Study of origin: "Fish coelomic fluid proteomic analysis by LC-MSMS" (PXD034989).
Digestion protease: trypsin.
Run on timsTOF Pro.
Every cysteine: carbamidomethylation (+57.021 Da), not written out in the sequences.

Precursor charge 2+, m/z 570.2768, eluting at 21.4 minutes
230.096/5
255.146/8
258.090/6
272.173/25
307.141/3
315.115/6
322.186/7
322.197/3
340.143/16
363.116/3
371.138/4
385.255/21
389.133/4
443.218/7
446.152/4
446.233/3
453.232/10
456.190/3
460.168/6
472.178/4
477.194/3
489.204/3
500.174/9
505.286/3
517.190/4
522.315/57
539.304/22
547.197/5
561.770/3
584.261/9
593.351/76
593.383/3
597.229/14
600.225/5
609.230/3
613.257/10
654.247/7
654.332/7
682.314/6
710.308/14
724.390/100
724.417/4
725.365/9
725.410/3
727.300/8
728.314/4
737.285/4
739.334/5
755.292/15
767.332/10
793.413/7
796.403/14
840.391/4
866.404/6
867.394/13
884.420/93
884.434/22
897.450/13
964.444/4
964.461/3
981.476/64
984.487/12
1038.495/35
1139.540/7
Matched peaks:
* 272.173 = y2
* 385.255 = y3
* 522.315 = y4
* 593.351 = y5
* 724.390 = y6
* 884.420 = y7
* 981.476 = y8
* 1038.495 = y9
* 547.197 = b5
* 755.292 = b7
* 255.146 = y2-NH3
* 505.286 = y4-NH3
* 867.394 = y7-NH3
* 964.444 = y8-NH3
* 600.225 = b6-H2O
* 737.285 = b7-H2O
* 727.300 = a7
* 1139.540 = prec
* 230.096 = internal PC-CO
* 258.090 = internal PC
* 322.186 = internal AHI
* 340.143 = internal MAH
* 363.116 = internal CMA
* 389.133 = internal PCM
* 446.152 = internal GPCM
* 460.168 = internal PCMA
* 500.174 = internal CMAH
* 597.229 = internal PCMAH
* 710.308 = internal PCMAHI
Assignment: TGPCMAHIPR
Estimated probability: 0.99
Share of listed intensity explained: 72%; Backbone bonds with an ion: 8 of 9; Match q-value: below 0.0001; Observed mass: 1138.539 Da; Order not shown by the fragments: P9-R10